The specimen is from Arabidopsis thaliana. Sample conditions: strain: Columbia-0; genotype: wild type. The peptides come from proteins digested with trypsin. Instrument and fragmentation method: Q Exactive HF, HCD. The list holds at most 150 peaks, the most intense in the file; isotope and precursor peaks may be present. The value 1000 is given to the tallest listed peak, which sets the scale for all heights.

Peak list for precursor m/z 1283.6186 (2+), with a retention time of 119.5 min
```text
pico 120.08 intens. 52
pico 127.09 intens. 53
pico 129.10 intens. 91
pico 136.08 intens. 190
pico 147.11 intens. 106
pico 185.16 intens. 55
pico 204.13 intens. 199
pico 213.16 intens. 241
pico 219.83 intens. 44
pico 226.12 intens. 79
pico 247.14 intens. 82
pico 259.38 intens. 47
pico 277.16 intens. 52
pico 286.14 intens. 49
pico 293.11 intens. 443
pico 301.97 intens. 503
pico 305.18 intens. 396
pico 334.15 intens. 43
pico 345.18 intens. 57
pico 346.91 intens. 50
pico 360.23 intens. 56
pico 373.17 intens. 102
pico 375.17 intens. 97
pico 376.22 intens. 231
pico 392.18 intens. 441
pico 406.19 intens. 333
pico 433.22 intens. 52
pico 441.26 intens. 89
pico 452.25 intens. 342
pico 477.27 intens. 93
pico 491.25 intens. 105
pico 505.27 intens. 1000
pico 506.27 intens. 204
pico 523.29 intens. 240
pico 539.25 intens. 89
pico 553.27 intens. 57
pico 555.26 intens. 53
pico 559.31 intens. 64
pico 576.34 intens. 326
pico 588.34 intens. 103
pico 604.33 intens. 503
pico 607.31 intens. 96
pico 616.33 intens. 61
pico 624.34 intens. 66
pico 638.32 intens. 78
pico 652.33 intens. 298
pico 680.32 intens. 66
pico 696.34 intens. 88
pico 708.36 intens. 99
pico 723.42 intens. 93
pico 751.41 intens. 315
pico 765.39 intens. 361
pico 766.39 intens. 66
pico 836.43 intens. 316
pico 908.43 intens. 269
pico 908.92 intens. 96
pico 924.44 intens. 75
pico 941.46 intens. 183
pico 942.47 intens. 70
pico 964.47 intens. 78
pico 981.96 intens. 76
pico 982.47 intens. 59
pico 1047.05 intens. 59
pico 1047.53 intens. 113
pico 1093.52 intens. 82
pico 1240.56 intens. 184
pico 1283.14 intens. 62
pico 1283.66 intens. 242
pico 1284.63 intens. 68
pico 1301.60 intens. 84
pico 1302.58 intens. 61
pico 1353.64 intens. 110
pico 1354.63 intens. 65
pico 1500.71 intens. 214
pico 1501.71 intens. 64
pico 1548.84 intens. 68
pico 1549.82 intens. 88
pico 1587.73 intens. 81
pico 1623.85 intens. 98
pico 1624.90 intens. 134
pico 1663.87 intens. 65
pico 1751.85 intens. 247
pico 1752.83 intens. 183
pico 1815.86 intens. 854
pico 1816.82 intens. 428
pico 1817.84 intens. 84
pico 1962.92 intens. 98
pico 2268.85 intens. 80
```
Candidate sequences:
1. VLYEVFPMSFLM[+15.9949]EQAGGQAFTGK (very high)
Modified residues: oxidation on M12 | Share of listed intensity explained: 64% | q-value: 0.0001 | Residues the ladder does not order: V1-L2, P7-M8, G17-Q18
Annotated peaks:
immonium F	120.08
y1-H2O	129.10
immonium Y	136.08
y1	147.11
a2	185.16
y2	204.13
b2	213.16
int. VF	247.14
int. LY	277.16
int. YE	293.11
y3	305.18
b3	376.22
int. YEV	392.18
int. LYE	406.19
y4	452.25
a4	477.27
b4	505.27
b4 13C	506.27
y5	523.29
int. YEVF	539.25
b5	604.33
y7	708.36
b6	751.41
y8	765.39
y8 13C	766.39
y9	836.43
y17²⁺	908.43
y17²⁺ 13C	908.92
y10	964.47
y18²⁺	981.96
y18²⁺ 13C	982.47
y11	1093.52
y12	1240.56
y13	1353.64
y14	1500.71
y14 13C	1501.71
y15	1587.73
y17-CH4SO	1751.85
y17	1815.86
y18	1962.92